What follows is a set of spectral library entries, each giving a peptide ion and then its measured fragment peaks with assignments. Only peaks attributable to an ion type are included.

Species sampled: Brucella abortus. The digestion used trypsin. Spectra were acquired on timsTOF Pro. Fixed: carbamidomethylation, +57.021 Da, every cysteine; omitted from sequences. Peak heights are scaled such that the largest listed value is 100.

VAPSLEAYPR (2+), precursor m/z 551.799
272.17 2 y(2)
280.16 4 internal PSL-H2O
298.18 2 internal PSL
314.17 1 internal LEA
369.21 1 internal APSL
417.22 3 y(3)-H2O
427.22 3 internal PSLE
435.24 4 y(3)
468.28 1 b(5)
506.27 27 y(4)
635.32 31 y(5)
748.40 40 y(6)
835.44 54 y(7)
932.48 100 y(8)
985.51 3 y(9)-H2O
1003.52 8 y(9)
P(correct): 0.99

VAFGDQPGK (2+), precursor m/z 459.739
283.14 12 internal QPG
301.19 48 y(3)
544.27 35 y(5)
583.28 12 y(6)-H2O
601.29 100 y(6)
748.36 70 y(7)
819.40 20 y(8)
P(correct): 0.99